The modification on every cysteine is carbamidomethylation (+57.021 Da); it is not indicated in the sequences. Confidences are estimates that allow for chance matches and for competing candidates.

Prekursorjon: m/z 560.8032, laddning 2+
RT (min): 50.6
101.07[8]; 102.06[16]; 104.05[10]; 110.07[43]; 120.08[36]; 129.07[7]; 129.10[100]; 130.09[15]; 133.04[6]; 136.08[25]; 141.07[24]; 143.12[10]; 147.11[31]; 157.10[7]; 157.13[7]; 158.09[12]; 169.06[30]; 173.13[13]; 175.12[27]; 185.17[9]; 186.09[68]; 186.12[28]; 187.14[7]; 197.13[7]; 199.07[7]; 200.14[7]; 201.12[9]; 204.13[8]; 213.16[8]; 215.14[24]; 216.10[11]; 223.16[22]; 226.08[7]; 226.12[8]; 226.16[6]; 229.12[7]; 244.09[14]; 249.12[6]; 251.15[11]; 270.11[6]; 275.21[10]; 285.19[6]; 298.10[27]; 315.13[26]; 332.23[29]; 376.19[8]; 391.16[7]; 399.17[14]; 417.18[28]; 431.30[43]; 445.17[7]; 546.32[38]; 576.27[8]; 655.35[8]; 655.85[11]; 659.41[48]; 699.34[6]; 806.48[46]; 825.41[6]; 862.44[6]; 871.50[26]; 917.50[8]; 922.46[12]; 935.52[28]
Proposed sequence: ANEFIDVGKK
Probability: 99%
Mods: none; Formula: C50H81N13O16; Calculated mass: 1119.5924 Da; Backbone bonds with an ion: 8 of 9; Source protein: Eukaryotic translation initiation factor 3 subunit A (DPMN_164992, A0A9D4EW33); Position in protein: 15-24; Residues whose order the peaks leave open: A1-N2
Fragment ions:
  129.10 y1-18
  186.09 b2
  659.41 y6
  806.48 y7
  431.30 y4
  546.32 y5
  120.08 imm(F)
  147.11 y1
  169.06 b2-17
  332.23 y3
  186.12 internal GK
  935.52 y8
  298.10 b3-17
  315.13 b3
  102.06 imm(E)
  130.09 y1-17
  244.09 internal NE
  158.09 a2
  216.10 internal NE-28
  275.21 y2
  201.12 internal ID-28
  376.19 internal FID
  917.50 y8-18
  445.17 b4-17
  226.08 internal NE-18
  391.16 internal NEF
  229.12 internal ID
  157.10 internal VG
  285.19 internal VGK

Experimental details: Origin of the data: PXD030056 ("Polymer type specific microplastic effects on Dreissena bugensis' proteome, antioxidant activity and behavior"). In terms of species, the sample is from Dreissena rostriformis bugensis. The sample: material: digestive gland. Cleaved with trypsin. The mass spectrometer used for acquisition was Q Exactive HF-X.